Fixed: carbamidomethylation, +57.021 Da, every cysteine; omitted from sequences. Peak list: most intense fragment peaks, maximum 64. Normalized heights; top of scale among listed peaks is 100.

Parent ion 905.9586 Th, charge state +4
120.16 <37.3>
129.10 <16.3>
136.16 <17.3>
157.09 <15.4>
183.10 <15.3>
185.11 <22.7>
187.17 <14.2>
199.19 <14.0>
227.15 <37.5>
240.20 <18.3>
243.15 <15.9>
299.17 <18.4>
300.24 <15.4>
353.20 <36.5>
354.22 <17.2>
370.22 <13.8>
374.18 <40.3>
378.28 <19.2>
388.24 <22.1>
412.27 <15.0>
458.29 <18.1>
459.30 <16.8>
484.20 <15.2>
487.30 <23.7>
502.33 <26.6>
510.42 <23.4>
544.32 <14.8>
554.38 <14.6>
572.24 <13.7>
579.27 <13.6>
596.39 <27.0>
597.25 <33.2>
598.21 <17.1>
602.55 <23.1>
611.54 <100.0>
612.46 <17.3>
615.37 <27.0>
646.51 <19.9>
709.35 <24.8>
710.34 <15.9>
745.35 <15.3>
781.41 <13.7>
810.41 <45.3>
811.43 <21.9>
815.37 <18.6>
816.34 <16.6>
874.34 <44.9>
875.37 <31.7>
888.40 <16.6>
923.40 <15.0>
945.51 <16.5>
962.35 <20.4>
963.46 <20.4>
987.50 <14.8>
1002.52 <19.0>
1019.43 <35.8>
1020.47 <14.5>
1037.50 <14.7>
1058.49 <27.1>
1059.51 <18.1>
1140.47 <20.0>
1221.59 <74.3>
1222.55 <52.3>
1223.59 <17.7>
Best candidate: ASQNTIEAFGPLLPEFLGGSADLAPSNLTLW(diox)SGSK [40%]; else something unlisted [60%]
Interpreted peaks: 120.16 is F immonium | 129.10 is y1-H2O+ | 378.28 is y4+ | 484.20 is b5-H2O+ | 502.33 is b5+ | 579.27 is y5-NH3+ | 596.39 is y5+ | 597.25 is b6-H2O+ | 598.21 is b6-H2O+ M+1 | 611.54 is y11++ | 615.37 is b6+ | 709.35 is y6+ | 810.41 is y7+ | 811.43 is y7+ M+1 | 815.37 is b8+ | 923.40 is y8+ | 962.35 is b9+ | 1002.52 is b10-NH3+ | 1019.43 is b10+ | 1020.47 is b10+ M+1 | 1037.50 is y9+ | 1140.47 is y22++ | 1221.59 is y11+ | 1222.55 is y11+ M+1

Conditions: The material is from Salmonella phage SPN3US. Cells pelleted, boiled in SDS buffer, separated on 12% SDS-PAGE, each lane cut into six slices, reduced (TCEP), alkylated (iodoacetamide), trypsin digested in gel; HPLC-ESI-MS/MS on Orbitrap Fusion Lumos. Conditions of this sample: material: cells; medium: M9CA medium with glucose. Enzyme: trypsin. Data acquired on Orbitrap Fusion Lumos. Expect fragment mass errors of up to 0.5 m/z.